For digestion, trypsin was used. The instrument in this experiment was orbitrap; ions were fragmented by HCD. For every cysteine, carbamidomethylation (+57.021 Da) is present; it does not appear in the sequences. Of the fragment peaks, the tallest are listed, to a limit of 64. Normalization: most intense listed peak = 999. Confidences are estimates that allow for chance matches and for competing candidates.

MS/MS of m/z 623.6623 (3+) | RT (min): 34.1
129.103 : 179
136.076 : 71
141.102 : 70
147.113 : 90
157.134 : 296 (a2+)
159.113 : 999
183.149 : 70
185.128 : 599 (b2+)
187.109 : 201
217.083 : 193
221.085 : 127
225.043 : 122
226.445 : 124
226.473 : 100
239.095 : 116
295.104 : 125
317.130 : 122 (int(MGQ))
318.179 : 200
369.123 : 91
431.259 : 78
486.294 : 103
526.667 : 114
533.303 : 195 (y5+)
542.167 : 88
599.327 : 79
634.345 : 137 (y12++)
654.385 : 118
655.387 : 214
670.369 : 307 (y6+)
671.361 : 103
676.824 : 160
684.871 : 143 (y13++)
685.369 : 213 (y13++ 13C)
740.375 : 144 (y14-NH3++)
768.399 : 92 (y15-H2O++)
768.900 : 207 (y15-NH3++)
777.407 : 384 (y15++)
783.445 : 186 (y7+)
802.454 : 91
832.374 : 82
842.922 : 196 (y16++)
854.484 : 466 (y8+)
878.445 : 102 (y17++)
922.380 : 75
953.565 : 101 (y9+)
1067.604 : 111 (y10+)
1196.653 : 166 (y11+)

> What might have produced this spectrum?
- IAMGQTAENVALHTGISR: 99%

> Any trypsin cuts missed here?
Count: 0.

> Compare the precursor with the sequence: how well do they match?
We calculate m/z 623.6598, so the error is +4.1 ppm.